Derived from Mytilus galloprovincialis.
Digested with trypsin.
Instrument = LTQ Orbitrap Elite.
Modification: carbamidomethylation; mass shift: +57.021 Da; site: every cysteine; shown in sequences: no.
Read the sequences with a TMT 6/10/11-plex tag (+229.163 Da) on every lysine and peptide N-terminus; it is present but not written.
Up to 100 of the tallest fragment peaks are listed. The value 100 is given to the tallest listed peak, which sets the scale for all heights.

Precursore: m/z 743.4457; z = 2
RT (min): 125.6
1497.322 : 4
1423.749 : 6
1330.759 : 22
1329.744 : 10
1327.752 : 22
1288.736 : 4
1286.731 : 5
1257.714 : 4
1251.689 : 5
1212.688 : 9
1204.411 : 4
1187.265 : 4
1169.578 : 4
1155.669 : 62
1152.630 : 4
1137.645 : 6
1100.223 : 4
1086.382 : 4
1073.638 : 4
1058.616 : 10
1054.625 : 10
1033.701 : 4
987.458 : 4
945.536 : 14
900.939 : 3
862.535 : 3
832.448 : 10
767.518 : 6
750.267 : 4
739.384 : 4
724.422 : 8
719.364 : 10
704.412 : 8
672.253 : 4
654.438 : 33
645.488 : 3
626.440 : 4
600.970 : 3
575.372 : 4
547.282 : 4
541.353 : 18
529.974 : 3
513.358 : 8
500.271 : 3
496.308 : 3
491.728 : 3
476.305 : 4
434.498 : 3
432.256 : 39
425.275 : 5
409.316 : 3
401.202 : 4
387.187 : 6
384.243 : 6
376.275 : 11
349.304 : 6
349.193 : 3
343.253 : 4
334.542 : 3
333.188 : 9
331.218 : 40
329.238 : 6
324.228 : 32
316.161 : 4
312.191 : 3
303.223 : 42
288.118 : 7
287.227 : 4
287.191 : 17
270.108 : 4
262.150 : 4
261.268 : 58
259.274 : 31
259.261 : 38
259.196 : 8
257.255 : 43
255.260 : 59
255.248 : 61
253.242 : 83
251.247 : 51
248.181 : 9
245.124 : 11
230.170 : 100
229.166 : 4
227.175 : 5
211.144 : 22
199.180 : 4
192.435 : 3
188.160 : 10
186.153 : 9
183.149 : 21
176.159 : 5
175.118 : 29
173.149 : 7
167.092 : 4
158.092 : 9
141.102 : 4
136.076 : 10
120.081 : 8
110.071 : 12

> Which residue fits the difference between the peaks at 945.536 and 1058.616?
For a gap of 113.080, the match is leucine or isoleucine (L/I), with residue mass 113.084.

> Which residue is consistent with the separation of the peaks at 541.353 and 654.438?
The observed gap, 113.085, agrees with the residue mass of leucine or isoleucine (L/I), 113.084.

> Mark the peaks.
mz,ion
175.118,y1
262.150,y2
333.188,y3
432.256,y4
547.282,y5
719.364,y7
832.448,y8
945.536,y9
1058.616,y10
1155.669,y11
331.218,b1
541.353,b3
654.438,b4
767.518,b5
1054.625,b8
158.092,y1-NH3
245.124,y2-NH3
316.161,y3-NH3
1137.645,y11-H2O
303.223,a1
513.358,a3
626.440,a4
270.108,internal ATD-H2O
288.118,internal ATD
324.228,internal PIL
387.187,internal ATDV
401.202,internal IATD
230.170,cleaved tag

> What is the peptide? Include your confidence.
1. TPILIATDVASR: near certain